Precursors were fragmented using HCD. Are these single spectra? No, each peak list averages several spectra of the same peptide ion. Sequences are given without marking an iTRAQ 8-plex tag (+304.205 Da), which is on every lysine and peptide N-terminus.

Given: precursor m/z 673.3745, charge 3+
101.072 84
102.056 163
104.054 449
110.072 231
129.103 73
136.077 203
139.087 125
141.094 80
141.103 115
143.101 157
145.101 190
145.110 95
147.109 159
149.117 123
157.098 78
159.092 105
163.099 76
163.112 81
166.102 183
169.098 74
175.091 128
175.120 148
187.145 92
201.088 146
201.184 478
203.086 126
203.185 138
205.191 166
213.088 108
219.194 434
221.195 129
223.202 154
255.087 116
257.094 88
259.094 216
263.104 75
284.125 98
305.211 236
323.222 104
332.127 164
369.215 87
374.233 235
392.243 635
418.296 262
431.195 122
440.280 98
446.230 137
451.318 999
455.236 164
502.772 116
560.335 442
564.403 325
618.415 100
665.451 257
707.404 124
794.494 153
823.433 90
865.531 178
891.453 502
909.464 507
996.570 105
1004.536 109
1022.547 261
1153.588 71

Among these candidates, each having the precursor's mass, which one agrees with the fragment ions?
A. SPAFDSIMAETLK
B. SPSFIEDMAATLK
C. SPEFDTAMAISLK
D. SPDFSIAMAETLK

Answer: A
Totals of matched b and y ions: 12 for A, 4 for B, 4 for C and 9 for D.

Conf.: very strong
What each peak is:
y1	451.318
b1	392.243
b6	909.464
b6-H2O	891.453
imm M	104.054
b3	560.335
y2	564.403
b7	1022.547
y3	665.451
whole tag	305.211
y5	865.531
int(MAE)	332.127
imm E	102.056
y4	794.494
int(AE)	201.088
int(MA-CO)	175.091
int(MA)	203.086
b4	707.404
int(PAFD)	431.195
int(PA-CO)	141.103
b7-H2O	1004.536
y6	996.570
int(FD)	263.104
int(PA)	169.098
b8	1153.588